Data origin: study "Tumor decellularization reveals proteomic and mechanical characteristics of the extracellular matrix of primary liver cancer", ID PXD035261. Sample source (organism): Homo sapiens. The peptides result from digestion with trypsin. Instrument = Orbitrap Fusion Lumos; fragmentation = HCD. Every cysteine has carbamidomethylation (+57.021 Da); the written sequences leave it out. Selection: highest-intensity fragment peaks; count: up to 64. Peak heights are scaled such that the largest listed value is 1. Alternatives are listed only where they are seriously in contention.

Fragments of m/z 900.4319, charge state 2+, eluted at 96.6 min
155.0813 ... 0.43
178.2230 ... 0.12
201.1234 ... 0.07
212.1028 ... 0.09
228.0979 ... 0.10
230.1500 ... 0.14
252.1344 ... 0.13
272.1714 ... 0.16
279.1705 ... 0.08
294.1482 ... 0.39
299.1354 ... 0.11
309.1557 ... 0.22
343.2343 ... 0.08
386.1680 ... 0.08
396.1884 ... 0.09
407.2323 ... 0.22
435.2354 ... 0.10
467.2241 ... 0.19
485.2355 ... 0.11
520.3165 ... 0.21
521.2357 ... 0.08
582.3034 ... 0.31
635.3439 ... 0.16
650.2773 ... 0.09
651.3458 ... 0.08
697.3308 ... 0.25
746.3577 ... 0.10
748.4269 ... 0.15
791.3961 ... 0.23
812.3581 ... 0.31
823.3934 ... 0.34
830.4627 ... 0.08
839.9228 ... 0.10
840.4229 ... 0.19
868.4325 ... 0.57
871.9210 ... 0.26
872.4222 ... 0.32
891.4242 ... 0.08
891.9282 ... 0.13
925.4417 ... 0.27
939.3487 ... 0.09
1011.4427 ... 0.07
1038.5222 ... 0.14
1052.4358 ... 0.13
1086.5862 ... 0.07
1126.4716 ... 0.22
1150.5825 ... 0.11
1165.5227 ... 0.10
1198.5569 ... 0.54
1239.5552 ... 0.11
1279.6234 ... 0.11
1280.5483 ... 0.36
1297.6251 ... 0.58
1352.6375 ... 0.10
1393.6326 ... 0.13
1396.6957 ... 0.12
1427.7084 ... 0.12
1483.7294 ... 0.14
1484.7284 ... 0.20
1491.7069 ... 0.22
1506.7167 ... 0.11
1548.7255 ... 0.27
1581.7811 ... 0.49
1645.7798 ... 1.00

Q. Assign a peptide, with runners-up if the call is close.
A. GPPGPDECEILDIIM[+15.9949]K
Match confidence: near certain
Runners-up: none

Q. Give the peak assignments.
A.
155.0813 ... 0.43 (b2+)
178.2230 ... 0.12 (n/a)
201.1234 ... 0.07 (n/a)
212.1028 ... 0.09 (n/a)
228.0979 ... 0.10 (n/a)
230.1500 ... 0.14 (y2-CH4SO+)
252.1344 ... 0.13 (b3+)
272.1714 ... 0.16 (n/a)
279.1705 ... 0.08 (n/a)
294.1482 ... 0.39 (y2+)
299.1354 ... 0.11 (n/a)
309.1557 ... 0.22 (b4+)
343.2343 ... 0.08 (y3-CH4SO+)
386.1680 ... 0.08 (n/a)
396.1884 ... 0.09 (n/a)
407.2323 ... 0.22 (y3+)
435.2354 ... 0.10 (n/a)
467.2241 ... 0.19 (n/a)
485.2355 ... 0.11 (n/a)
520.3165 ... 0.21 (y4+)
521.2357 ... 0.08 (b6+)
582.3034 ... 0.31 (n/a)
635.3439 ... 0.16 (y5+)
650.2773 ... 0.09 (b7+)
651.3458 ... 0.08 (n/a)
697.3308 ... 0.25 (n/a)
746.3577 ... 0.10 (y12++)
748.4269 ... 0.15 (y6+)
791.3961 ... 0.23 (y14-CH4SO++)
812.3581 ... 0.31 (n/a)
823.3934 ... 0.34 (y14++)
830.4627 ... 0.08 (n/a)
839.9228 ... 0.10 (y15-CH4SO++)
840.4229 ... 0.19 (y15-CH4SO++ iso1)
868.4325 ... 0.57 (precursor-CH4SO++)
871.9210 ... 0.26 (y15++)
872.4222 ... 0.32 (y15++ iso1)
891.4242 ... 0.08 (precursor-H2O++)
891.9282 ... 0.13 (precursor-H2O++ iso1)
925.4417 ... 0.27 (n/a)
939.3487 ... 0.09 (b9+)
1011.4427 ... 0.07 (n/a)
1038.5222 ... 0.14 (n/a)
1052.4358 ... 0.13 (b10+)
1086.5862 ... 0.07 (y9-CH4SO+)
1126.4716 ... 0.22 (n/a)
1150.5825 ... 0.11 (y9+)
1165.5227 ... 0.10 (b11+)
1198.5569 ... 0.54 (n/a)
1239.5552 ... 0.11 (n/a)
1279.6234 ... 0.11 (y10+)
1280.5483 ... 0.36 (b12+)
1297.6251 ... 0.58 (n/a)
1352.6375 ... 0.10 (n/a)
1393.6326 ... 0.13 (b13+)
1396.6957 ... 0.12 (n/a)
1427.7084 ... 0.12 (y12-CH4SO+)
1483.7294 ... 0.14 (n/a)
1484.7284 ... 0.20 (y13-CH4SO+)
1491.7069 ... 0.22 (y12+)
1506.7167 ... 0.11 (b14+)
1548.7255 ... 0.27 (y13+)
1581.7811 ... 0.49 (y14-CH4SO+)
1645.7798 ... 1.00 (y14+)